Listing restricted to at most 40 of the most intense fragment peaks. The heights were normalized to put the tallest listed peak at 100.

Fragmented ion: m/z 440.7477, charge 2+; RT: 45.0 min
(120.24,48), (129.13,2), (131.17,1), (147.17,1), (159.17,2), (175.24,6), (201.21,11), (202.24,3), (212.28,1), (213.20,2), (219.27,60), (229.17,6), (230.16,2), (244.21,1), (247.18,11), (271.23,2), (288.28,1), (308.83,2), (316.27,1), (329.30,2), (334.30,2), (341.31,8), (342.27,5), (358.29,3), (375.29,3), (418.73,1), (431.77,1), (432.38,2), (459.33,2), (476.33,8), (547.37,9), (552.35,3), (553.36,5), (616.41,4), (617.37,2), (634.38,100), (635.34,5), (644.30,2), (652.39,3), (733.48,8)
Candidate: FVSATSLR (0.99)
Modified residues: none
Calculated mass: 879.4814 Da
Precursor error: -0.6 ppm
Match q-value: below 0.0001
Protein match: Uncharacterized protein (SPN3US_0169, G5DER2)
Precursor neutral mass: 879.481 Da
Order taken from the database: none
What each peak is: y1 (175.24), y2 (288.28), y3 (375.29), y4 (476.33), y5 (547.37), y6 (634.38), y7 (733.48), b2 (247.18), y2-NH3 (271.23), y6-H2O (616.41), b2-H2O (229.17), a2 (219.27), y6 isotope (635.34)

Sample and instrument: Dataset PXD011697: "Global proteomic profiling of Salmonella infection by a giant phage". The sample comes from Salmonella phage SPN3US. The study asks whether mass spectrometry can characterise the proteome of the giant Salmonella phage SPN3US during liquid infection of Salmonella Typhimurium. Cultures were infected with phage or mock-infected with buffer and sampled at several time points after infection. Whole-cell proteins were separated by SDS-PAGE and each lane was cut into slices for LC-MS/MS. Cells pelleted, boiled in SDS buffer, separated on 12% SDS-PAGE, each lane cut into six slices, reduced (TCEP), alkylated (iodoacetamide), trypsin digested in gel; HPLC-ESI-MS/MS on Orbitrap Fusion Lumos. Sample conditions: material: cells; medium: M9CA medium with glucose. Protease: trypsin. Spectra were acquired on Orbitrap Fusion Lumos. Low-resolution MS/MS; allow 0.5 m/z on fragment masses.